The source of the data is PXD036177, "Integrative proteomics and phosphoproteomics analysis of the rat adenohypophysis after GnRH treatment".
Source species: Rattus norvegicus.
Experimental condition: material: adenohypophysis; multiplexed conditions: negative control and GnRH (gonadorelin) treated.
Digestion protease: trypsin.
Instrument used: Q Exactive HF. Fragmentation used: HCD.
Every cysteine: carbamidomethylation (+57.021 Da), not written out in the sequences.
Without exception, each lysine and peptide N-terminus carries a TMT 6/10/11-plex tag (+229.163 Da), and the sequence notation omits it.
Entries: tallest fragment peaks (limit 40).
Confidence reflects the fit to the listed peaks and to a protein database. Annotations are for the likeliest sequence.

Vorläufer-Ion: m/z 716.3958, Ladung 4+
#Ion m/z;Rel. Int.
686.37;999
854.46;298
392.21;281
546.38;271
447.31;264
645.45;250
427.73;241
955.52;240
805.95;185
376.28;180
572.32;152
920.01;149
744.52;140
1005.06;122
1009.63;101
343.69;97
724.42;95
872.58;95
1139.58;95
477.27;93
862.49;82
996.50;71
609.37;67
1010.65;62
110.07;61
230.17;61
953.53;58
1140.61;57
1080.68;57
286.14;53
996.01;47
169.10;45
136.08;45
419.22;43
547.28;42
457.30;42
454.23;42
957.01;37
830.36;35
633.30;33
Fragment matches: y1 +K at 376.28, y2 +A at 447.31, y3 +V at 546.38, y4 +V at 645.45, y5 +V at 744.52, y6 +Q at 872.58, y7 +H at 1009.63, y8 +A at 1080.68, y9(2+) +H at 609.37, y11(2+) +TE at 724.42, y12(2+) +Y at 805.95, y13(2+) +I at 862.49, y14(2+) +D at 920.01, y15(2+) +A at 955.52, y16(2+) +V at 1005.06, b2 +NI at 457.30, b3 +D at 572.32, b4 +N at 686.37, b6 +PA at 854.46, b7 +V at 953.53, b9 +AD at 1139.58, b16(2+) at 996.01, int(PA) at 169.10, int(VAD) at 286.14, int(PAVAD) at 454.23, H immonium at 110.07, Y immonium at 136.08, tag ion at 230.17, b16(2+)+i at 996.50
Likeliest peptide: NIDNPAVADIYTEHAHQVVVAK, 0.99
Share of listed intensity explained: 81%
Bonds covered: 18 of 21
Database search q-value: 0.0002
Protein's organism: Rattus norvegicus
Observed mass: 2861.554 Da
Order not fixed by the main ion series: N1-I2, P5-A6, T12-E13